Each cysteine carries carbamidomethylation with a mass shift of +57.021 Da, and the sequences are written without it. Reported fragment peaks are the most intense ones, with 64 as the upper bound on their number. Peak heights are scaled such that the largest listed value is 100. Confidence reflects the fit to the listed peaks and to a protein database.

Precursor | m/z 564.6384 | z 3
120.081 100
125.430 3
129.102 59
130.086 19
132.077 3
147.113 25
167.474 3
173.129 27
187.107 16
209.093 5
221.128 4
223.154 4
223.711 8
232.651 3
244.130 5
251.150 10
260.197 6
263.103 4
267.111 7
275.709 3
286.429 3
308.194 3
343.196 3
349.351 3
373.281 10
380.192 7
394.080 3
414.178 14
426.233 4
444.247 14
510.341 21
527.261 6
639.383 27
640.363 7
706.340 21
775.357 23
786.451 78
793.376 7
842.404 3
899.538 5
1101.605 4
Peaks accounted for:
120.081: imm. F
129.102: y1-H2O
130.086: y1-NH3
147.113: y1
223.154: int(HL-CO)
244.130: b2
251.150: int(HL)
260.197: y2
263.103: int(FD)
267.111: int(EH)
343.196: b3
373.281: y3
380.192: int(EHL)
414.178: int(FEH)
426.233: b4-H2O
444.247: b4
510.341: y4
527.261: b9 2+
639.383: y5
706.340: b6
775.357: b7-H2O
786.451: y6
793.376: b7
899.538: y7
1101.605: y9
Candidate: KDVTFDSLFEHLLK
How sure: 99%
Calculated monoisotopic mass: 1690.8930 Da
From protein: Putative tRNA-splicing endonuclease (endA1, A0A060HLT4)
Taxon: Nitrososphaera viennensis
Residues whose order the peaks leave open: K1-D2

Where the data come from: organism=Nitrososphaera viennensis EN76. Peptides were generated by digestion with trypsin. Recorded on Q Exactive Plus. Note that fragments of known charge are reported as if singly charged.